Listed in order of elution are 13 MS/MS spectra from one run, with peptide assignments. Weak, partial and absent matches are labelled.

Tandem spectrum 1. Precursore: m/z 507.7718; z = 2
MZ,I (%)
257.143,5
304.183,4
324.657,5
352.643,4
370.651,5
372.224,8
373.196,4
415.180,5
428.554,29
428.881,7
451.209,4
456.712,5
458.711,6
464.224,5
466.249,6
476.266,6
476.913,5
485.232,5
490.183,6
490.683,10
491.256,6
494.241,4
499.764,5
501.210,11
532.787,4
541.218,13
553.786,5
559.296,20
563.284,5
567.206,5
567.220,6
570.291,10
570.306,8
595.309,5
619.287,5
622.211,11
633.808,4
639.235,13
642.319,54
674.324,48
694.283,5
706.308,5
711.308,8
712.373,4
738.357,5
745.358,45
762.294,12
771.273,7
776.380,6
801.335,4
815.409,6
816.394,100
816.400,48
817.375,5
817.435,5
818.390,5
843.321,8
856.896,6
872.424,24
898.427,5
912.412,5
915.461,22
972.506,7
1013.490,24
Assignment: VVAADNNVGR (very high)
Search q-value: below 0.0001
Assigned peaks: {"y5": 559.30, "y6": 674.32, "y7": 745.36, "y8": 816.39, "y9": 915.46, "b6": 570.29, "y9-NH3": 898.43}

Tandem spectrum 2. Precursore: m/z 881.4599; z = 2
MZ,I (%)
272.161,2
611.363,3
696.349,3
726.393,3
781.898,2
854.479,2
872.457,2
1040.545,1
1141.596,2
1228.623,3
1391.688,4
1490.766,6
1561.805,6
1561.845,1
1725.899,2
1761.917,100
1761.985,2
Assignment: TVAVYSTADKDSLHVR (very high)
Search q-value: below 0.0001
From protein: Biotin carboxylase (accC, A0A3M7L812)
Assigned peaks: {"y5": 611.36, "y6": 726.39, "y7": 854.48, "y9": 1040.55, "y10": 1141.60, "y11": 1228.62, "y12": 1391.69, "y12²⁺": 696.35, "y13": 1490.77, "y14": 1561.81, "b3": 272.16, "parent-H2O²⁺": 872.46, "parent": 1761.92}

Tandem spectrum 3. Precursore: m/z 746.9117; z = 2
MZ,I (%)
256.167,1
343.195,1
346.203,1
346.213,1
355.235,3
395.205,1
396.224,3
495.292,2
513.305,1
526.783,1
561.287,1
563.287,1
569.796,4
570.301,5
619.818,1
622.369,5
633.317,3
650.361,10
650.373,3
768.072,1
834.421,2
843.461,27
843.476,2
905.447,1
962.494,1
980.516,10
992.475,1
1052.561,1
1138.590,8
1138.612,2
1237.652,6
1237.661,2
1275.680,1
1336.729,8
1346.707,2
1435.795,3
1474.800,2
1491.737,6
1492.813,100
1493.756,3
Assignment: GVVVSAHPLASEAGAK (very high)
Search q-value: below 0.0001
From protein: Glutathione hydrolase proenzyme (ggt, A0A3M7LB08)
Assigned peaks: {"y4": 346.21, "y7": 633.32, "y9": 843.46, "y10": 980.52, "y12": 1138.59, "y12²⁺": 569.80, "y13": 1237.65, "y14": 1336.73, "y15": 1435.80, "b3": 256.17, "b4": 355.24, "b6": 513.31, "b7": 650.36, "b14": 1275.68, "b15": 1346.71, "y10-H2O": 962.49, "y12-NH3²⁺": 561.29, "b6-H2O": 495.29, "a7": 622.37, "parent": 1492.81, "int. VSAH": 395.21, "y12²⁺ M+1": 570.30}

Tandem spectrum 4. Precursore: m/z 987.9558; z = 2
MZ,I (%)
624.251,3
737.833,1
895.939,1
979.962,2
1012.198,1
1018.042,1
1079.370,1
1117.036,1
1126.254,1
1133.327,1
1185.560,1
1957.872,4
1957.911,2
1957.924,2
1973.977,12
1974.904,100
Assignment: GEHHYSQWTINHFYR (low)
Assigned peaks: {"b5": 624.25, "parent": 1974.90}

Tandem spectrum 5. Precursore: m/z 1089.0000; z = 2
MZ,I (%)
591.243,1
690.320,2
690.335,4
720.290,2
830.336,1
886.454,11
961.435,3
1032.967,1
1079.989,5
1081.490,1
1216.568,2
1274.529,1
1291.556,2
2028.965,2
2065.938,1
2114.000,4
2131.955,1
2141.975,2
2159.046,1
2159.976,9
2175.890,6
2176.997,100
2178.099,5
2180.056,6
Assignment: GM[Oxidation]GLTDEQINSEPVNTNWR (high)
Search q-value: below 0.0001
From protein: SusC/RagA family TonB-linked outer membrane protein (D1632_03595, A0A3M7LG26)
Assigned peaks: {"y5": 690.34, "y7": 886.45, "y10": 1216.57, "b6": 591.24, "b7": 720.29, "b9": 961.44, "b12": 1291.56, "b8-H2O": 830.34, "b12-NH3": 1274.53, "parent-H2O²⁺": 1079.99, "parent": 2177.00}

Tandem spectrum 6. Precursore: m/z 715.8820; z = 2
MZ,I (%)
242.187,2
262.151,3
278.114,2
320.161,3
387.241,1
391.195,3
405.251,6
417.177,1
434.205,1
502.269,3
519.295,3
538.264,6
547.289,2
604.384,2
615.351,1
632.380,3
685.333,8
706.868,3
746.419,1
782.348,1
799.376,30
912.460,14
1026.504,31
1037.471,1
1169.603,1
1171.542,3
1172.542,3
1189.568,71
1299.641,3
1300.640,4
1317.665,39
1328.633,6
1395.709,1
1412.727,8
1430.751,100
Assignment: IKYNINFFESR (very high)
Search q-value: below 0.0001
Assigned peaks: {"y2": 262.15, "y3": 391.20, "y4": 538.26, "y5": 685.33, "y6": 799.38, "y7": 912.46, "y8": 1026.50, "y9": 1189.57, "y10": 1317.67, "b2": 242.19, "b3": 405.25, "b4": 519.30, "b5": 632.38, "b6": 746.42, "b9": 1169.60, "y6-NH3": 782.35, "y9-NH3": 1172.54, "y10-NH3": 1300.64, "b3-H2O": 387.24, "b4-NH3": 502.27, "b5-NH3": 615.35, "a5": 604.38, "parent-H2O²⁺": 706.87, "parent": 1430.75, "int. YN": 278.11}

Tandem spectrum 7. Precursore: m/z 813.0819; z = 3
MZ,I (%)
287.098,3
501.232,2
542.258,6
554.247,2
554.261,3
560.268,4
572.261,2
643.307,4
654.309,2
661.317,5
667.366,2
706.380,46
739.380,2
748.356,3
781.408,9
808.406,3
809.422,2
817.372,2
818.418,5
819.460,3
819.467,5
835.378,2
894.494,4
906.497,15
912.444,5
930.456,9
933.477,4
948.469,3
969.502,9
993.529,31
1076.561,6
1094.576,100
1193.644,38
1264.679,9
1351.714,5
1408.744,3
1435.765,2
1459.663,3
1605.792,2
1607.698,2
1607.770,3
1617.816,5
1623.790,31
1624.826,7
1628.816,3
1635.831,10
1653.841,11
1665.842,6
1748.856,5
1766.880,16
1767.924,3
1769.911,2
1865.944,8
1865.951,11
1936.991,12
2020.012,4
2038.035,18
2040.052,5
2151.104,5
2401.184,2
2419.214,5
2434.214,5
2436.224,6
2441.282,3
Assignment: DGNLTAVTNDSDLNIINGQAVHR (high)
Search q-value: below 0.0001
From protein: S9 family peptidase (D1632_05005, A0A3M7LE73)
Assigned peaks: {"y6": 667.37, "y7": 781.41, "y8": 894.49, "y15": 1665.84, "y16": 1766.88, "y17": 1865.94, "y17²⁺": 933.48, "y18": 1936.99, "y19": 2038.04, "y20": 2151.10, "b3": 287.10, "b5": 501.23, "b6": 572.26, "y16-H2O": 1748.86, "y19-H2O": 2020.01, "b6-H2O": 554.26, "b7-NH3": 654.31}

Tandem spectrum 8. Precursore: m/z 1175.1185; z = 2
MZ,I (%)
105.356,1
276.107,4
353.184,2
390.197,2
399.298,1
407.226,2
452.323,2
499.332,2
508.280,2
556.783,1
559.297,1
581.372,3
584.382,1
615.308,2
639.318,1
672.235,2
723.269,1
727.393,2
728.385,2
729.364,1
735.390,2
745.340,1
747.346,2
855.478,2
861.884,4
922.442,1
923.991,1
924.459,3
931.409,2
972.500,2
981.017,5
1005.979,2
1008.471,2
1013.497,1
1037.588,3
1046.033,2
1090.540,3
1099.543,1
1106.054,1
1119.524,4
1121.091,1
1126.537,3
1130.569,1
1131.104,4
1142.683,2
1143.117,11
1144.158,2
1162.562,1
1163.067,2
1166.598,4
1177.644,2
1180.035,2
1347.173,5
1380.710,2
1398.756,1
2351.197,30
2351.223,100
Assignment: M[Oxidation]QLPQIKDEVSIAQIMTYPK (high)
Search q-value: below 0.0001
From protein: Peptidylprolyl isomerase (D1632_14250, A0A3M7L9P6)
Assigned peaks: {"y3": 407.23, "y4": 508.28, "y5": 639.32, "y17²⁺": 981.02, "b2": 276.11, "b6": 727.39, "b7": 855.48, "b9": 1099.54, "b12": 1398.76, "b13²⁺": 735.39, "y3-NH3": 390.20, "y16-NH3²⁺": 923.99, "y17-NH3²⁺": 972.50, "b12-H2O": 1380.71, "parent-CH4SO²⁺": 1143.12, "parent-NH3²⁺": 1166.60}

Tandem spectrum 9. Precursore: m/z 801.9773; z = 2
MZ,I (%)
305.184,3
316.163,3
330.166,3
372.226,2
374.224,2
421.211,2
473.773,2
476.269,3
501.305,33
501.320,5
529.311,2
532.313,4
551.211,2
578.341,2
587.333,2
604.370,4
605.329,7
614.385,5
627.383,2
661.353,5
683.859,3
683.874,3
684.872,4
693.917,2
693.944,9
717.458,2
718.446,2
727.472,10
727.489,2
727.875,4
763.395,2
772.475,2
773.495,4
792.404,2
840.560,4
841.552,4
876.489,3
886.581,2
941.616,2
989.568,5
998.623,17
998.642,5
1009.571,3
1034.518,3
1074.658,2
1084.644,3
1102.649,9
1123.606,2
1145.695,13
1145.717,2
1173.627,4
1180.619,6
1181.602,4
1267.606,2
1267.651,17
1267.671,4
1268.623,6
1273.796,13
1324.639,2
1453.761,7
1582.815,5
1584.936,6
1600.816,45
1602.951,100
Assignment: SELKFGTLLIPVSAK (very high)
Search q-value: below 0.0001
Assigned peaks: {"y3": 305.18, "y5": 501.31, "y6": 614.39, "y7": 727.47, "y8": 840.56, "y9": 941.62, "y10": 998.62, "y11": 1145.70, "y12": 1273.80, "y13²⁺": 693.94, "b3": 330.17, "b5": 605.33, "b7": 763.40, "b8": 876.49, "b9": 989.57, "b10": 1102.65, "b10-H2O": 1084.64, "a10": 1074.66, "parent": 1602.95}

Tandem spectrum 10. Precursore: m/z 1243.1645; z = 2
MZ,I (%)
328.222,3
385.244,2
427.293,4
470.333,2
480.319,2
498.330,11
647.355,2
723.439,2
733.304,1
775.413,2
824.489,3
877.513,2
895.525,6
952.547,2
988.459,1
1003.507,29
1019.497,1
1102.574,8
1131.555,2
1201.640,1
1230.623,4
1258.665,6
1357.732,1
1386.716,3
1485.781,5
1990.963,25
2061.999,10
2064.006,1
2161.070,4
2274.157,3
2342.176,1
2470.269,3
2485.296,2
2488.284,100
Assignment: TLIVAPQTAGC[Carbamidomethyl]VGVVPM[Oxidation]QC[Carbamidomethyl]LQVK (high)
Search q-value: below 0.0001
From protein: DUF4377 domain-containing protein (D1632_09285, A0A3M7LDV6)
Assigned peaks: {"y5": 647.36, "y6": 775.41, "y8": 1019.50, "b3": 328.22, "b4": 427.29, "b5": 498.33, "b7": 723.44, "b8": 824.49, "b9": 895.53, "b10": 952.55, "b5-H2O": 480.32, "b9-H2O": 877.51, "a5": 470.33, "parent": 2485.30}

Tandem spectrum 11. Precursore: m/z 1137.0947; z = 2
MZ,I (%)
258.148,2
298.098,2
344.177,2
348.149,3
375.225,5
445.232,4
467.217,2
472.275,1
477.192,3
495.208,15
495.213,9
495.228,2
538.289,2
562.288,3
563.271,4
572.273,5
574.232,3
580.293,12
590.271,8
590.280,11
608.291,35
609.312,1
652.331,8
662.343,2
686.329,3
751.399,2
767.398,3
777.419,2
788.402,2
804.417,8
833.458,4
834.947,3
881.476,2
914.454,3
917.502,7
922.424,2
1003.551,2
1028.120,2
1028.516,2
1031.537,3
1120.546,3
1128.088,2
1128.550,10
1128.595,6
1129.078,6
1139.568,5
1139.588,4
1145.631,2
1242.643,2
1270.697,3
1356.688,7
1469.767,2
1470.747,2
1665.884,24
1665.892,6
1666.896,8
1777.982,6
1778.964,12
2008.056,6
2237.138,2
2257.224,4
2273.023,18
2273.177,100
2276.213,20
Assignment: YTTELPVLNITNYVNYVEK (very high)
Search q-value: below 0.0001
From protein: T9SS C-terminal target domain-containing protein (D1632_00665, A0A3M7LE75)
Assigned peaks: {"y3": 375.23, "y4": 538.29, "y5": 652.33, "y6": 751.40, "y7": 914.45, "y8": 1028.52, "y10": 1242.64, "y11": 1356.69, "y12": 1469.77, "y14": 1665.88, "y14²⁺": 833.46, "y15": 1778.96, "b4": 495.21, "b5": 608.29, "b7": 804.42, "b8": 917.50, "b9": 1031.54, "y2-H2O": 258.15, "y15-NH3²⁺": 881.48, "b3-H2O": 348.15, "b4-H2O": 477.19, "b5-H2O": 590.28, "a4": 467.22, "a9": 1003.55, "parent-H2O²⁺": 1128.09, "parent-NH3²⁺": 1128.60, "parent": 2273.18, "int. TTEL": 445.23, "y14 M+1": 1666.90}

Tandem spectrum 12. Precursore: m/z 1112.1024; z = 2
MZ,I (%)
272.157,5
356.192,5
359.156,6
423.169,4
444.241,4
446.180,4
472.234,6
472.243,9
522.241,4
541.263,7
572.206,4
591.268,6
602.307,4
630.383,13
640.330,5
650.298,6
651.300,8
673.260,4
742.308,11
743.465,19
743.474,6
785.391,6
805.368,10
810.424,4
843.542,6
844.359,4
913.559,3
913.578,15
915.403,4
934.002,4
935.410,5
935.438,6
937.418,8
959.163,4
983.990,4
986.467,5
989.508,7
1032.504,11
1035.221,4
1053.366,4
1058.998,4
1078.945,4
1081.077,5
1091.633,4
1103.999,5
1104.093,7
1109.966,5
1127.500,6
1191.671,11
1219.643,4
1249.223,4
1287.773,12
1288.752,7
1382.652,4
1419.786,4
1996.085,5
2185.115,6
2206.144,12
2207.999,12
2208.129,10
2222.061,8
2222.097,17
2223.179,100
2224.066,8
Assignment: AATDISVM[Oxidation]NIDYAVLQEILK (high)
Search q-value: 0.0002
Assigned peaks: {"y5": 630.38, "y6": 743.47, "y8": 913.58, "y10": 1191.67, "b4": 359.16, "b5": 472.24, "b8": 805.37, "b10": 1032.50, "b6-H2O": 541.26, "b7-H2O": 640.33}

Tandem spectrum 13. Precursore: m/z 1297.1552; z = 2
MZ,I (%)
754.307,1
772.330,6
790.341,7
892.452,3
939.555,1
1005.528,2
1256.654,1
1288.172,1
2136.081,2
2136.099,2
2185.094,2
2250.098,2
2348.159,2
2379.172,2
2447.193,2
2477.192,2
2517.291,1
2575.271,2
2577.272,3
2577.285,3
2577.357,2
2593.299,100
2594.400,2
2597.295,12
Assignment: TLEGGC[Carbamidomethyl]TAPIGAFAEIIENQVQFK (high)
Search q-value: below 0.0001
From protein: Porphobilinogen deaminase (hemC, A0A3M7LFG6)
Assigned peaks: {"y7": 892.45, "y8": 1005.53, "y19": 2136.08, "y22": 2379.17, "b8": 790.34, "b23": 2447.19, "b8-H2O": 772.33, "parent": 2593.30}

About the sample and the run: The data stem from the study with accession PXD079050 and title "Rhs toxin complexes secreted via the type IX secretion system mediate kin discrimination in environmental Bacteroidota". Source species: Chryseobacterium nematophagum. Experimental condition: material: culture supernatant (secreted proteins); genotype: wild type; time: overnight culture; extract: TCA precipitation. Enzyme: trypsin. Analysis was carried out on timsTOF HT.